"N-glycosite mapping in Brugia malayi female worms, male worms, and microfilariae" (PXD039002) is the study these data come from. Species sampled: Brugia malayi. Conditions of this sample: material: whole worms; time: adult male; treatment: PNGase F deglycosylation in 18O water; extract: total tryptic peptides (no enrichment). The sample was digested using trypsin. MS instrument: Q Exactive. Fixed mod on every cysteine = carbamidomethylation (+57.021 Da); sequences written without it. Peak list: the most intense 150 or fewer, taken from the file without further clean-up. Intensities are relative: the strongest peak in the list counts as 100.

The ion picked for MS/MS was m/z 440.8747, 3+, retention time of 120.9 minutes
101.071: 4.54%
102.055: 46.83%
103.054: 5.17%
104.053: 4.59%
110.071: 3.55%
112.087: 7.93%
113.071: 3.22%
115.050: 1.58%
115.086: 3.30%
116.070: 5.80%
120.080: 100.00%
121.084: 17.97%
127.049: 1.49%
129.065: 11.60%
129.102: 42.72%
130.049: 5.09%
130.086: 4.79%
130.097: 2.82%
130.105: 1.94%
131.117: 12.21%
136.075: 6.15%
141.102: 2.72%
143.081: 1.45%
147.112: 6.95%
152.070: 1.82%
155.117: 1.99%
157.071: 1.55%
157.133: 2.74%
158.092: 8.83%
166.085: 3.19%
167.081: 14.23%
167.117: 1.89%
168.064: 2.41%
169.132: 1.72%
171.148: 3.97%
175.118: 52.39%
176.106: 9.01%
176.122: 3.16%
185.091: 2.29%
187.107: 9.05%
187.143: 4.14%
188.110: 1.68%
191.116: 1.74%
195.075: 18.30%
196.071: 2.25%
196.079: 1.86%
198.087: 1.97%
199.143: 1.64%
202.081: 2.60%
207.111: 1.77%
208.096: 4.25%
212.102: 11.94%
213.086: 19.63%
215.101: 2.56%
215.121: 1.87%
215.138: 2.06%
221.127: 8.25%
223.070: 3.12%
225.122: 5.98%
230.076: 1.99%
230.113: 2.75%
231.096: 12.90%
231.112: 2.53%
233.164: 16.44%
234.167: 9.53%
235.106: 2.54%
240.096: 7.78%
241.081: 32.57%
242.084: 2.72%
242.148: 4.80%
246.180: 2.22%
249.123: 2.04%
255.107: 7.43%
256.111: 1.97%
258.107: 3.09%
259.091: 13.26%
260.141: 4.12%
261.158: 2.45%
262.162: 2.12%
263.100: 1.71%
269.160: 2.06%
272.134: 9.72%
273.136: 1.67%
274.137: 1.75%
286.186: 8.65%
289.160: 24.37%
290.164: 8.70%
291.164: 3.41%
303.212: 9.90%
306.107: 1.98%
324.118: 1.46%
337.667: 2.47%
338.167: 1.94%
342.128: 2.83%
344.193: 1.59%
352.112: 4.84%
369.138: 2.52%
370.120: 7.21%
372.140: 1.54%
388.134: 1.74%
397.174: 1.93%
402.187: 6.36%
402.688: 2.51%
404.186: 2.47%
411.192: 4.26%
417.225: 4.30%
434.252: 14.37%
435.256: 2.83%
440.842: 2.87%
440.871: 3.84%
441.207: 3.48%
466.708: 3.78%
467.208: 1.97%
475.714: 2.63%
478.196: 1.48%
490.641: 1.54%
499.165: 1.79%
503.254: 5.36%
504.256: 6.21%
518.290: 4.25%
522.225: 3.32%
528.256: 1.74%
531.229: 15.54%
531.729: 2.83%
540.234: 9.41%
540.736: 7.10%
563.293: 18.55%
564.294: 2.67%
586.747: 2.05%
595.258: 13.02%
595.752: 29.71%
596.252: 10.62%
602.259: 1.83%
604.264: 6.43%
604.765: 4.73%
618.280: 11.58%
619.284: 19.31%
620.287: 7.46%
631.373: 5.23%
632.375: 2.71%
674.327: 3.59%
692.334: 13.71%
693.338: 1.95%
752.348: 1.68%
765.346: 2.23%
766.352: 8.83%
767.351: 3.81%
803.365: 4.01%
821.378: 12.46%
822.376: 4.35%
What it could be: {"IQEEEEEMKR": "confident"}
Modified residues: none
Theoretical neutral mass: 1319.6027 Da
Explained intensity: 36%
Assignments:
y1	175.118
immonium E	102.055
y9-NH3(2+)	595.752
y4	563.293
y8-H2O(2+)	531.229
y3	434.252
y5	692.334
y9-H2O(2+)	595.258
y6	821.378
y9-NH3(2+)+i	596.252
y2	303.212
y8(2+)	540.234
y1-NH3	158.092
y2-NH3	286.186
immonium R-NH3	112.087
int. EEE-H2O	370.120
y8(2+)+i	540.736
y9(2+)	604.264
y6-H2O(2+)	402.187
b2-NH3	225.122
b2	242.148
y9(2+)+i	604.765
immonium M	104.053
immonium Q	101.071
y6+i	822.376
y3-NH3	417.225
y6(2+)	411.192
y6-H2O	803.365
p(3+)	440.871
y7-H2O(2+)	466.708
y5-H2O	674.327
p(3+)+i	441.207
y1+i	176.122
y3+i	435.256
y8-H2O(2+)+i	531.729
y4+i	564.294
y7(2+)	475.714
y6-H2O(2+)+i	402.688
y5-H2O(2+)	337.667
y7-H2O(2+)+i	467.208
y5+i	693.338
y5-H2O(2+)+i	338.167
int. EEE	388.134
Apparently also in the isolation window: LFDVDNR, 2+, precursor 439.72. Ions: b2 261.158, y2 289.160, y3 404.186, y4 503.254, y5 618.280, y6 765.346